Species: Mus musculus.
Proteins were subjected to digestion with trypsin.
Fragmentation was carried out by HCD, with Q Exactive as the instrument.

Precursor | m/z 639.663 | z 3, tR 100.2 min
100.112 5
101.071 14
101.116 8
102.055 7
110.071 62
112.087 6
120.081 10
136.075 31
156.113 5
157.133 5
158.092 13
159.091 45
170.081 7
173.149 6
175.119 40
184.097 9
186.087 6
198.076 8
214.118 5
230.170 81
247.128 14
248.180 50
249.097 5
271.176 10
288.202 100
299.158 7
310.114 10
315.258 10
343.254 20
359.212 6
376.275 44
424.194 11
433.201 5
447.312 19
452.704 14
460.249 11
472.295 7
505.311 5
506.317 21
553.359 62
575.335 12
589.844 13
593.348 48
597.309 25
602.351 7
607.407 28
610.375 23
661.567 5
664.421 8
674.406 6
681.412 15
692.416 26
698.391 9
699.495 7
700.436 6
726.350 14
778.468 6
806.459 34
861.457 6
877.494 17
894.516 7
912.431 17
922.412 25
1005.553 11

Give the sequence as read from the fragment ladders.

Precursor m/z 639.663, charge 3+, neutral mass 1915.967 Da.

y ions read from the C-terminal end; the starting point is water plus a proton (19.018):
y1 175.119: +156.101 = R
y2 288.202: +113.083 = L/I
y4 460.249: +172.047 = a gap consistent with D + G
y5 597.309: +137.060 = H
y6 726.350: +129.041 = E
y7 912.431: +186.081 = W
Last y ion to MH+: 1004.54 = unidentified residues

Here is the b series, read from the N-terminus and starting from a proton (1.007):
b1 343.254: +342.247 = L/I with the terminal +229.16
b2 506.317: +163.063 = Y
b3 593.348: +87.031 = S
b4 692.416: +99.068 = V
b5 806.459: +114.043 = N
b6 877.494: +71.035 = A
b7 1005.553: +128.059 = Q

From these steps alone: (tmt)-LYSVNAQWEH{172.047}LR. Leu and Ile weigh the same, so both are written L.

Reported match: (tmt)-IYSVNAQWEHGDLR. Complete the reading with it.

172.047 = GD (calculated 172.048)
Calculated mass 1915.974 Da; observed 1915.967 Da.

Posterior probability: 0.99
Ions assigned: 101.071 immonium Q, 102.055 immonium E, 110.071 immonium H, 112.087 immonium R-NH3, 136.075 immonium Y, 158.092 y_1-NH3, 159.091 immonium W, 175.119 y_1, 186.087 int. NA, 214.118 int. VN, 230.170 cleaved tag, 271.176 y_2-NH3, 288.202 y_2, 299.158 y_5^2, 310.114 int. HGD, 315.258 a_1, 343.254 b_1, 460.249 y_4, 506.317 b_2, 575.335 b_3-H2O, 593.348 b_3, 597.309 y_5, 664.421 a_4, 674.406 b_4-H2O, 692.416 b_4, 726.350 y_6, 778.468 a_5, 806.459 b_5, 877.494 b_6, 912.431 y_7, 1005.553 b_7